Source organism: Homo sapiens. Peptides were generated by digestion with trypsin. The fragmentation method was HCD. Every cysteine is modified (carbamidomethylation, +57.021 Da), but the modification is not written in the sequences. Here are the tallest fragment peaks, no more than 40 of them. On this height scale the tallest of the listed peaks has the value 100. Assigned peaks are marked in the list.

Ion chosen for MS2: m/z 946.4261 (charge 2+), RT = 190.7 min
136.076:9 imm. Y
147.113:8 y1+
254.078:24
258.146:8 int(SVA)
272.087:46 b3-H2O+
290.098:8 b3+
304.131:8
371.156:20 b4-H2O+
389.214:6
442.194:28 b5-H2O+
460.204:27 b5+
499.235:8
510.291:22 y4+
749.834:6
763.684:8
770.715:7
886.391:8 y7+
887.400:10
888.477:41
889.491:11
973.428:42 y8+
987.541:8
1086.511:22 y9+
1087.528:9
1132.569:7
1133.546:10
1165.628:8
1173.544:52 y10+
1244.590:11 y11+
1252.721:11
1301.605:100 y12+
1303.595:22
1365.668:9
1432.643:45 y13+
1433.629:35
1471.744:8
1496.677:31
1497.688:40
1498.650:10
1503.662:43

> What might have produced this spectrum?
N[Deamidated]SSVAMGASLSCSEYSLK
Confidence: 99%

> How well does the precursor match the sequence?
Theory gives m/z 946.4242; the error is then +2.0 ppm.

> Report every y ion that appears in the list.
y1, y4, y7, y8, y9, y10, y11, y12 and y13.